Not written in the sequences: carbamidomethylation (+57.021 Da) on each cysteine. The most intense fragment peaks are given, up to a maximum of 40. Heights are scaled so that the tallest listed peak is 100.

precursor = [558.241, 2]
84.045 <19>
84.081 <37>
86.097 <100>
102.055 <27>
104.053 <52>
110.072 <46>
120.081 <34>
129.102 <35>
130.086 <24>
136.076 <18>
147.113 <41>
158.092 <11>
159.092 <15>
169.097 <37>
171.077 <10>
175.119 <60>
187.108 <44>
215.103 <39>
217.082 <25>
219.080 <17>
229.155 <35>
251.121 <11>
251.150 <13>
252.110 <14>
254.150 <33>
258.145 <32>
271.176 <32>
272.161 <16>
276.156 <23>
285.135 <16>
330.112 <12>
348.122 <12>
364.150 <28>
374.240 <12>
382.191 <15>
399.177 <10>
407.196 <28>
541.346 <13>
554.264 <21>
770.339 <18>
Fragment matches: Imm-M (104.053), a2 (187.108), y1 (147.113), b2 (215.103), Imm-K-NH3 (84.081), y1-H2O (129.102), Imm-F (120.081), y2-H2O (258.145), internal SEF (364.150), y3 (407.196), Imm-E (102.055), y1-NH3 (130.086), y2 (276.156), y4 (554.264), Imm-E-H2O (84.045), y6 (770.339), internal MSE-H2O (330.112), internal MSE (348.122)
What it could be:
#1 VDMSEFMEK 99%
Modified residues: none; Formula: C47H74N10O17S2; Matched intensity: 48%; Bond coverage: 6 of 8; Protein match: ATP-dependent Clp protease ATP-binding subunit ClpC (clpC, Q99W78); Protein positions: 572-580; Protein's organism: Staphylococcus aureus; Stretches of unproven order: V1-D2, S4-E5

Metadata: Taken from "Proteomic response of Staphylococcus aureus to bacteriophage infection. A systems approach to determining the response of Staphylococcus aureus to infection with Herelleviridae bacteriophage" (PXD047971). Organism of origin: Staphylococcus aureus. Conditions of this sample: strain: SA191REV (sequence type 239); material: cells; medium: LB. Cleaved with trypsin. These spectra were measured on Q Exactive HF.